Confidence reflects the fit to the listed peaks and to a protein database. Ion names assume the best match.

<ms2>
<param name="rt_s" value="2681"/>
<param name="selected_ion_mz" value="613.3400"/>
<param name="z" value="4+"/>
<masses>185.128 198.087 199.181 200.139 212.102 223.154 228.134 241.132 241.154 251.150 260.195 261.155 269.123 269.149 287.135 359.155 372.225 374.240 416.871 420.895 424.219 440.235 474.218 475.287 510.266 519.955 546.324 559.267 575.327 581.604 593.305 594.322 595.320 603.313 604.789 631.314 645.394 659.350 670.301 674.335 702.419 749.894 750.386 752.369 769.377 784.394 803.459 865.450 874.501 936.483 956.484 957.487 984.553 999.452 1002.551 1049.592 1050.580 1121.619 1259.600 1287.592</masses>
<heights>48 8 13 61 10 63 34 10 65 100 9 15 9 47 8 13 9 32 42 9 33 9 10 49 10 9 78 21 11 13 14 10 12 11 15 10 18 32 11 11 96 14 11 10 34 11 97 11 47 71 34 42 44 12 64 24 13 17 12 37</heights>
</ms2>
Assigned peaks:
- 185.128: b2
- 228.134: internal GIG
- 260.195: y2
- 287.135: internal ASGA
- 374.240: y4
- 440.235: b10++
- 475.287: y5
- 546.324: y6
- 645.394: y7
- 659.350: b16-H2O++
- 702.419: y8
- 803.459: y9
- 874.501: y10
- 936.483: b11
- 984.553: y12-H2O
- 1002.551: y12
- 1049.592: b12
Best match: IASGAAHATVGIAGTGIGAATGVATGGLK
Estimated confidence: 90%
PTMs: none
Chemical formula: C105H180N32O35
Precursor error: +0.8 ppm
Share of listed intensity explained: 45%
Backbone bonds with an ion: 13 of 28
Protein match: Tricalbin-3 (TCB3, Q03640)
Organism: Saccharomyces cerevisiae
Observed mass: 2449.331 Da
Residues the ladder does not order: I1-A2, S3-V10, A13-I17, G18-A19, L28-K29

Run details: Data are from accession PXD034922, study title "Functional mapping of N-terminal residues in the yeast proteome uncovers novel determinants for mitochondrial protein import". The sample was prepared from Saccharomyces cerevisiae. The study tests whether N-terminal acetyltransferases NatA, NatB and NatC bind translating ribosomes that make specific sets of proteins, especially mitochondrial precursors for NatC. Protein A-tagged catalytic subunits (Ard1p, Nat3p, Mak3p) were immunoprecipitated by selective translating ribosome affinity purification, with an untagged strain as control. Co-purified proteins were identified by label-free LC-MS/MS in two independent experiments. Experimental condition: strain: BY4741; material: cells; genotype: ARD1-protein A tagged; treatment: bait Ard1p (NatA); extract: IgG affinity purification of translating ribosomes (sel-TRAP). Digest: trypsin. Mass spectrometer: Q Exactive. Fragmentation method: HCD.